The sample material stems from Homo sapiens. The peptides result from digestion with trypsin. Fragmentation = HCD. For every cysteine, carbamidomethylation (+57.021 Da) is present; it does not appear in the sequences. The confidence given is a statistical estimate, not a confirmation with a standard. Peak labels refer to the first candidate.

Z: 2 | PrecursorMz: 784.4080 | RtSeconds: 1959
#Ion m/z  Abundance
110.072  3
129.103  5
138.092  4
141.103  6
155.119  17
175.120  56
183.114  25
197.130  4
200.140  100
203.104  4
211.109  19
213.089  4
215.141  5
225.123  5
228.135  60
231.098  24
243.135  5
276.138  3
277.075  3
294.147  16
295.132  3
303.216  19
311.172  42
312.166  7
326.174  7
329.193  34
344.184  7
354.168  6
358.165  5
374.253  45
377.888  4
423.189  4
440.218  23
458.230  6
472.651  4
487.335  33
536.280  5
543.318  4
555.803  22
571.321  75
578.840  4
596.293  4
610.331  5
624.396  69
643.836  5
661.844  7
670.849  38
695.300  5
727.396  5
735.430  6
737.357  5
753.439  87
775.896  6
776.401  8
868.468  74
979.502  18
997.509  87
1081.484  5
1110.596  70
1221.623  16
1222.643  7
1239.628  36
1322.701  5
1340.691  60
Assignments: {"immonium H": 110.072, "y(1)": 175.120, "int(LT-H2O)": 197.130, "a(2)": 200.140, "int(TE-CO)": 203.104, "b(2)-NH3": 211.109, "int(TE-H2O)": 213.089, "int(LT)": 215.141, "int(EL-H2O)": 225.123, "b(2)": 228.135, "int(TE)": 231.098, "int(EL)": 243.135, "y(2)": 303.216, "b(3)-H2O": 311.172, "int(LTE-H2O)": 326.174, "int(LTE)": 344.184, "int(LED)": 358.165, "y(3)": 374.253, "b(4)-H2O": 440.218, "b(4)": 458.230, "y(4)": 487.335, "y(9)++": 555.803, "y(5)": 624.396, "y(11)-H2O++": 661.844, "y(11)++": 670.849, "y(12)++": 727.396, "y(6)-H2O": 735.430, "y(6)": 753.439, "precursor-NH3++": 775.896, "precursor-NH3++ iso1": 776.401, "y(7)": 868.468, "y(8)-H2O": 979.502, "y(8)": 997.509, "b(9)": 1081.484, "y(9)": 1110.596, "y(10)-H2O": 1221.623, "y(10)": 1239.628, "y(11)": 1340.691}
Assignment: NLTELEDEHLAKR (99%)
Mods: none | Molecular formula: C66H110N20O24 | Theoretical neutral mass: 1566.8002 Da | Error: +0.8 ppm | Matched intensity: 80% | Cleavages seen: 12 of 12 | Precursor neutral mass: 1566.801 Da | Residues whose order the peaks leave open: none